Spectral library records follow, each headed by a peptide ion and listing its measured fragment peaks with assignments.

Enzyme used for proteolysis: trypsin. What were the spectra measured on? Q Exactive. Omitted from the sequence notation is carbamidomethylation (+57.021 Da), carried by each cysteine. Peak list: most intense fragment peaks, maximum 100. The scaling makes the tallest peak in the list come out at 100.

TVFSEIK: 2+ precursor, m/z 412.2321
60.0453  2 (Imm-S),
69.0706  3,
72.0816  44 (Imm-V),
74.0608  21 (a1+),
80.4434  2,
80.4454  3,
80.4485  2,
84.0452  7 (Imm-E-H2O),
84.0816  24 (Imm-K-NH3),
86.0972  94 (Imm-L/I),
102.0555  9 (Imm-E),
104.0532  2,
110.0719  9,
120.0813  30 (Imm-F),
129.1024  32 (y1-H2O+),
130.0869  12 (y1-NH3+),
136.0758  16,
139.1240  28,
143.1184  4,
145.0976  2,
147.1128  24 (y1+),
155.0818  2,
155.1184  4,
157.1338  2,
158.0931  1,
163.5848  1,
173.1288  100 (a2+),
175.1195  5,
181.0976  1,
183.1132  2 (b2-H2O+),
185.1652  3,
186.1238  2,
187.1446  7,
190.9159  1,
197.1289  2,
199.1811  4,
200.1104  1,
200.1393  2,
201.1237  31 (b2+),
204.1349  2,
215.1394  2,
217.0826  3 (SE internal),
217.0977  8 (FS-H2O internal),
219.1498  3,
221.2639  1,
225.2592  1,
231.1335  2,
233.1296  2,
233.1635  1,
235.1086  3 (FS internal),
238.2943  2,
242.1871  2 (y2-H2O+),
249.1355  2,
251.1031  2,
254.3371  1,
258.1444  2,
260.1971  21 (y2+),
269.0335  2,
269.0483  1,
276.1564  1,
288.2045  2,
288.3160  1,
302.9215  2,
303.2014  2,
312.1552  2,
313.1873  3,
317.1770  2,
317.2198  2,
330.6612  2,
346.1403  16 (FSE-H2O internal),
353.9330  2,
357.9922  2,
359.2419  3,
364.1499  13 (FSE internal),
371.2310  5 (y3-H2O+),
385.2687  2,
388.2924  2,
389.2408  2 (y3+),
394.5213  2,
394.5436  3,
394.5684  3,
394.5983  3,
394.6282  3,
394.6644  2,
394.6989  2,
397.0133  2,
449.2406  3,
476.2725  11 (y4+),
499.3394  3,
623.3408  41 (y5+),
693.8198  3,
717.3712  3,
749.6213  3,
835.1715  3
How sure: 0.98

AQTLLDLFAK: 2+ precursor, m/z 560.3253
78.0039  5,
84.0452  13 (Imm-Q-NH3),
84.0813  15 (Imm-K-NH3),
86.0972  61 (Imm-L/I),
89.0718  86,
101.0712  8 (Imm-Q),
104.0534  9,
120.0813  24 (Imm-F),
129.1024  33 (y1-H2O+),
130.0657  4,
130.0864  21 (y1-NH3+),
132.0812  7,
143.1183  66,
147.1132  43 (y1+),
149.0713  11,
155.0818  4,
159.0918  100,
166.0501  22,
170.0601  15,
171.1132  18,
172.1080  3 (a2+),
183.0767  64 (b2-NH3+),
187.0872  3,
187.1444  20 (TL-CO internal),
197.1289  10 (TL-H2O internal),
199.1811  6,
200.1034  70 (b2+),
200.1397  4 (y2-H2O+),
201.1233  5 (y2-NH3+),
215.1394  17 (TL internal),
217.1371  7,
218.1004  9,
218.1502  28 (y2+),
229.1185  14 (LD internal),
242.1294  6,
242.1501  7,
242.1871  3,
255.1469  3,
260.1067  16,
260.1972  13,
261.1606  8 (LF internal),
262.1404  3,
266.1142  3,
280.1668  9,
283.1404  15 (b3-H2O+),
284.1246  7 (b3-NH3+),
290.1324  17,
301.1505  17 (b3+),
308.1623  4,
310.2134  4 (TLL-H2O internal),
318.1285  10,
328.2236  4 (TLL internal),
332.1978  3 (LFA internal),
334.1767  6,
342.2024  33 (LLD internal),
345.1971  8 (y6-NH3++),
351.2041  8,
357.1926  15,
365.2188  45 (y3+),
373.1905  18,
376.1876  19 (DLF internal),
379.1975  3,
391.2375  21,
394.9026  3,
396.2241  3 (b4-H2O+),
425.2394  17,
427.2929  4,
428.2339  4,
439.2567  3,
443.2503  31 (TLLD internal),
447.2260  7 (DLFA internal),
458.2819  8,
462.2756  13,
478.3029  48 (y4+),
486.2754  4,
504.2331  11,
507.2934  4,
519.2972  36,
536.2747  4,
538.3256  7,
541.2644  4,
554.2820  14,
556.3362  9,
572.3062  4,
584.3789  4,
590.3203  4,
593.3298  59 (y5+),
607.3126  4,
632.3813  73,
685.3969  3,
690.3086  4,
706.4139  91 (y6+),
763.4235  62,
819.4985  43 (y7+),
920.5481  93 (y8+),
932.4752  8,
949.5010  35,
964.2631  3,
1027.7455  4,
1030.5941  13 (y9-H2O+)
How sure: 0.99

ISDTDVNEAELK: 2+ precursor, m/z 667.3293
105.9728  8,
112.0627  33,
129.1022  21 (y1-H2O+),
130.0865  13 (y1-NH3+),
147.1131  46 (y1+),
167.0555  15,
173.1289  85 (a2+),
176.4357  8,
179.4932  8,
183.1133  16 (b2-H2O+),
188.5161  8,
199.0722  15 (DT-H2O internal),
201.1234  45 (b2+),
203.0668  19 (SD internal),
217.0823  32 (DT internal),
225.0432  8,
239.0949  15,
242.1119  9,
244.0936  31 (NE internal),
254.1869  9,
260.1969  47 (y2+),
263.1075  12,
285.0101  19,
286.1050  10,
293.8488  9,
314.0968  13,
315.1292  13 (NEA internal),
316.1484  13 (b3+),
330.1258  12,
359.0276  100,
371.2282  14 (y3-H2O+),
377.3555  8,
389.2394  18 (y3+),
419.1422  13 (SDTD internal),
431.1768  12 (DTDV internal),
444.1710  21 (NEAE internal),
460.2759  44 (y4+),
504.7504  10,
538.6277  11,
589.3210  14 (y5+),
703.3613  81 (y6+),
708.2444  11,
802.4325  24 (y7+),
917.4397  16,
1018.5014  27 (y9+),
1133.5337  28 (y10+),
1202.5347  18,
1220.5492  50 (y11+)
How sure: 0.99

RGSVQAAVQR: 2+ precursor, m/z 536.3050
84.0814  3,
101.0714  2 (Imm-Q),
110.0717  3,
112.0876  2 (Imm-R-NH3),
129.1027  12,
157.1084  1 (y1-H2O+),
175.1192  7 (y1+),
286.1516  2 (y2-NH3+),
299.0619  3,
463.2082  1,
527.2894  1,
564.7455  1,
599.3271  3 (b6+),
653.3370  2 (b7-NH3+),
670.3630  5 (b7+),
672.3804  1 (y6+),
741.4384  4 (a8+),
769.4319  6 (b8+),
858.4804  1 (y8+),
863.3641  2,
869.4930  3 (a9+),
897.4910  5 (b9+),
915.4999  5 (y9+),
991.4235  1,
1012.5514  2,
1054.5762  24,
1071.6021  100 (precursor+)
How sure: 0.99